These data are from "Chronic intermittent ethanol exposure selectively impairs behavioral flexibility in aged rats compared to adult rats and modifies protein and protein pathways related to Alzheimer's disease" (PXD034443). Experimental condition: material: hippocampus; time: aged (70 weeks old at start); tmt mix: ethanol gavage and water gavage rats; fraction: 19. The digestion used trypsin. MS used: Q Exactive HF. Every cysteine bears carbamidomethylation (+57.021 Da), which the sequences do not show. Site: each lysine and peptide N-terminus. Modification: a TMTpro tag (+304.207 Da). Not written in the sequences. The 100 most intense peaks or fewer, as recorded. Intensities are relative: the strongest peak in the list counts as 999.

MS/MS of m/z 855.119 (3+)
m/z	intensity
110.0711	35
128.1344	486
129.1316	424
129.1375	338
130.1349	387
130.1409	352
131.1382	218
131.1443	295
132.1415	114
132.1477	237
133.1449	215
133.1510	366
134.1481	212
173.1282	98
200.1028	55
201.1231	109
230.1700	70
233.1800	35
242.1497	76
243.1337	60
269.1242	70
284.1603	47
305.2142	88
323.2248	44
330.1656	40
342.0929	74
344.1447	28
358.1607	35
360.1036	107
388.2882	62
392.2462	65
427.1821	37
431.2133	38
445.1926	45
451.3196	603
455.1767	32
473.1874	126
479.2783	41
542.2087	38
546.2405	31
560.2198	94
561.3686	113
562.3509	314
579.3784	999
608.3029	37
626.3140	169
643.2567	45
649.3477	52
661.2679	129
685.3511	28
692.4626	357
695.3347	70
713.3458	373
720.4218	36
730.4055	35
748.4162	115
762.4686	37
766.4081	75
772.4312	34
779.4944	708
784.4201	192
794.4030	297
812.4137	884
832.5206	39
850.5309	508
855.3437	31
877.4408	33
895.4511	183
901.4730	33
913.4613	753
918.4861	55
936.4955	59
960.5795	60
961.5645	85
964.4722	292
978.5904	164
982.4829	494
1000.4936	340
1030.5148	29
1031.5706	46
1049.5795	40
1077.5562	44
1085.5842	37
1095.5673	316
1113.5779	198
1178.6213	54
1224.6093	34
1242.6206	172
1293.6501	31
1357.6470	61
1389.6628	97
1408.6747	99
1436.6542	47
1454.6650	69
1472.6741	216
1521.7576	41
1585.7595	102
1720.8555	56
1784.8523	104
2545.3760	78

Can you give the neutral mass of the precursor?
Taking the proton mass 1.00728 off the m/z and then multiplying by 3 gives 2562.335 Da.

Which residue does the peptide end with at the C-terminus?
Residue: lysine (K).

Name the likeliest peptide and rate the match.
SSM(+15.99)SVTSLEDDLQASIQK
Confidence: 0.99
Not ruled out: nothing close

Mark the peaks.
579.3784 = y(2) | 812.4137 = b(5) | 913.4613 = b(6) | 779.4944 = y(4) | 451.3196 = y(1) | 850.5309 = y(5) | 982.4829 = b(7)-H2O | 128.1344 = reporter ion | 129.1316 = reporter ion | 130.1349 = reporter ion | 713.3458 = b(4) | 133.1510 = reporter ion | 692.4626 = y(3) | 130.1409 = reporter ion | 1000.4936 = b(7) | 129.1375 = reporter ion | 1095.5673 = b(8)-H2O | 562.3509 = y(2)-NH3 | 794.4030 = b(5)-H2O | 131.1443 = reporter ion | 132.1477 = reporter ion | 131.1382 = reporter ion | 1472.6741 = b(11) | 133.1449 = reporter ion | 134.1481 = reporter ion | 1113.5779 = b(8) | 784.4201 = a(5) | 895.4511 = b(6)-H2O | 1242.6206 = b(9) | 626.3140 = b(3) | 978.5904 = y(6) | 473.1874 = internal LEDD | 748.4162 = b(5)-CH4SO | 132.1415 = reporter ion | 561.3686 = y(2)-H2O | 201.1231 = internal VT | 360.1036 = internal EDD | 1784.8523 = b(14) | 1585.7595 = b(12) | 1408.6747 = b(11)-CH4SO | 173.1282 = internal VT-CO | 305.2142 = tag ion | 961.5645 = y(6)-NH3 | 242.1497 = internal LQ | 342.0929 = internal EDD-H2O | 695.3347 = b(4)-H2O | 1454.6650 = b(11)-H2O | 392.2462 = b(1) | 1357.6470 = b(10) | 960.5795 = y(6)-H2O | 243.1337 = internal LE | 936.4955 = b(7)-CH4SO | 1720.8555 = b(14)-CH4SO | 200.1028 = internal QA | 1178.6213 = b(9)-CH4SO | 649.3477 = b(4)-CH4SO | 445.1926 = internal SLED | 1077.5562 = y(17)-H2O^2+ | 1521.7576 = b(12)-CH4SO | 479.2783 = b(2) | 330.1656 = internal SLE | 1049.5795 = b(8)-CH4SO | 832.5206 = y(5)-H2O | 431.2133 = internal TSLE | 608.3029 = b(3)-H2O | 762.4686 = y(4)-NH3 | 1085.5842 = a(8) | 358.1607 = internal LED | 1224.6093 = b(9)-H2O | 1293.6501 = b(10)-CH4SO | 685.3511 = a(4) | 344.1447 = internal DDL

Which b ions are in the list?
b1, b2, b3, b4, b5, b6, b7, b8, b9, b10, b11, b12 and b14.

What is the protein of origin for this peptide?
Sideroflexin-1 (Sfxn1, Q63965), residues 291 to 308.

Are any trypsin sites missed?
No missed cleavages.